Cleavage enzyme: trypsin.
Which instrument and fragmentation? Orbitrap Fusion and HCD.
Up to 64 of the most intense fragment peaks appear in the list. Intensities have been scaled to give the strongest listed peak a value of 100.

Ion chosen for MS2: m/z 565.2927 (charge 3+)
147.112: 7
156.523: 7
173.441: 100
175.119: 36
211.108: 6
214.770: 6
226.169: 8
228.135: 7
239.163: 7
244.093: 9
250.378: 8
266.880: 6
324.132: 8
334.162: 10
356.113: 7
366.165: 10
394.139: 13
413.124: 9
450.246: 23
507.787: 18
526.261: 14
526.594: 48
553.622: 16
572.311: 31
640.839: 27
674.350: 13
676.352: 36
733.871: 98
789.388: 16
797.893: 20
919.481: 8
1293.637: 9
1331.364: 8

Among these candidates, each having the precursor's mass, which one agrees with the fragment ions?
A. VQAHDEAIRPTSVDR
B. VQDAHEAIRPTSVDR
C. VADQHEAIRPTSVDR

Choice B (VQDAHEAIRPTSVDR). Per candidate, the matched b and y ions number 7 for A, 9 for B and 6 for C.

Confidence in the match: 99%
Fragment assignments: 733.871 y13 2+, 676.352 y12 2+, 175.119 y1, 572.311 y10 2+, 640.839 y11 2+, 797.893 y14 2+, 507.787 y9 2+, 789.388 y14-NH3 2+, 674.350 y6, 244.093 QD internal, 324.132 DAH internal, 228.135 b2, 211.108 b2-NH3